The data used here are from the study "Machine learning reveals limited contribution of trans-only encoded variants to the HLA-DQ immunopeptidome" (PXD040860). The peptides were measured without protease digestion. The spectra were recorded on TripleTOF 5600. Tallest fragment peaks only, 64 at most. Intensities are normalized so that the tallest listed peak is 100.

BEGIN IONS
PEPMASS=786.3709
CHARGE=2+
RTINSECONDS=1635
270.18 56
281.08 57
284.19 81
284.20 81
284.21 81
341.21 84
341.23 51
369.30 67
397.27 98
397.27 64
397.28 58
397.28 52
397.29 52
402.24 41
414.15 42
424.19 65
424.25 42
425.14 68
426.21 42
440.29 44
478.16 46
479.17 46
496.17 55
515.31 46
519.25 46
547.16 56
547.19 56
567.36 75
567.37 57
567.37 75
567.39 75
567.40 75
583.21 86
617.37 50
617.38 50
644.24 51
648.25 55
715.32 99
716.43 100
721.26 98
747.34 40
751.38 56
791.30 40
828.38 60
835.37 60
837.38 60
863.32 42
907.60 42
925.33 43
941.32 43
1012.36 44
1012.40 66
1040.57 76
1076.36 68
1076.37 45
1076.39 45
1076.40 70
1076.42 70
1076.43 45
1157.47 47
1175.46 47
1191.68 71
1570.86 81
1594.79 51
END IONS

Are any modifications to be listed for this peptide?
Yes; oxidation on M15.

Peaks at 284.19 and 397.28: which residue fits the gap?
Gap 113.09: leucine or isoleucine (L/I), residue mass 113.08.

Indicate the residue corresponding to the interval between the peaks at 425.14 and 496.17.
Here the gap is 71.03, a match for alanine (A) with its residue mass of 71.04.

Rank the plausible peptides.
AVLLVGYGTDSASGM(ox)D - 99%

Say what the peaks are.
281.08: y2 +M(ox)D | 425.14: y4 +SG | 496.17: y5 +A | 583.21: y6 +S | 1076.39: y11 | 1175.46: y12 +V | 284.19: b3 +AVL | 397.28: b4 +L | 716.43: b7 +VGY | 478.16: y5-H2O | 1012.40: y11-CH4SO

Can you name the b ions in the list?
b3, b4 and b7.

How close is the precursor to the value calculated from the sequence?
Theoretical m/z = 786.3665, thus error = +5.6 ppm.

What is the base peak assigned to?
That's b7 at m/z 716.43, in other words the first 7 residues (AVLLVGY), charge 1+.